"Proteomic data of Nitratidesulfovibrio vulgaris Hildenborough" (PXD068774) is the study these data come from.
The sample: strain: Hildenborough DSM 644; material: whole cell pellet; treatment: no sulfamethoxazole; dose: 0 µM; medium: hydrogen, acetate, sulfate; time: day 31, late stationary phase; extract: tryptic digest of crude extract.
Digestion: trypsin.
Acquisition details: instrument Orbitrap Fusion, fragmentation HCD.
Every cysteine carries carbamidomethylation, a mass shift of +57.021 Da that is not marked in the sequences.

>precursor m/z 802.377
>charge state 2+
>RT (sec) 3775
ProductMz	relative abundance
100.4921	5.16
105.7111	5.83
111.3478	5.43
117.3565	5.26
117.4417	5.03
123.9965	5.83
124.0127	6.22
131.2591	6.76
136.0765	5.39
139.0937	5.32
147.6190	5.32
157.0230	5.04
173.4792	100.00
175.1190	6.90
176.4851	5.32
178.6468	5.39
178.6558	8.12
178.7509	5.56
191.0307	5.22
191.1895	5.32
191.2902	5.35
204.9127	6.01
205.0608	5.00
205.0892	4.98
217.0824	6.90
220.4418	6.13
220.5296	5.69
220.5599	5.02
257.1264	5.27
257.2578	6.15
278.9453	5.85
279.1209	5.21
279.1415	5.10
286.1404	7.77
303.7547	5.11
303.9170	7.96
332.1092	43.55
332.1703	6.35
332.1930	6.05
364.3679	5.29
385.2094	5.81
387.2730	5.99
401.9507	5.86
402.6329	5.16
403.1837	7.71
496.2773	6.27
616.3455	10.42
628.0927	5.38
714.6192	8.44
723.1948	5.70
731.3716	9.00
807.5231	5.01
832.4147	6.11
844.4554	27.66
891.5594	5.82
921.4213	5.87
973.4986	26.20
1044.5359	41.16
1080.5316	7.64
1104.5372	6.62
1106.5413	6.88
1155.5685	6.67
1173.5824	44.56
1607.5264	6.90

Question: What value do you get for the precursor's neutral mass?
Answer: From (m/z − 1.00728) × 2 we get 1602.739 Da.

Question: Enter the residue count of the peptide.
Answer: It has 14 residues.

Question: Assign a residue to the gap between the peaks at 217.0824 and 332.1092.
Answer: Observed difference: 115.0268. Matching residue: aspartate (D). Residue mass: 115.0269.

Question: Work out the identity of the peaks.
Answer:
1173.5824 y10
332.1092 b3
1044.5359 y9
844.4554 y7
973.4986 y8
616.3455 y5
731.3716 y6
175.1190 y1
217.0824 b2
1155.5685 y10-H2O
387.2730 y3

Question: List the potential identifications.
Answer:
1. TDDVEAELDNDVLR - 99%

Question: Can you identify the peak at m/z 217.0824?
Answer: m/z 217.0824 corresponds to b2, i.e. the first 2 residues (TD), charge 1+.

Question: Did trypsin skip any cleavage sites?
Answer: Zero missed sites.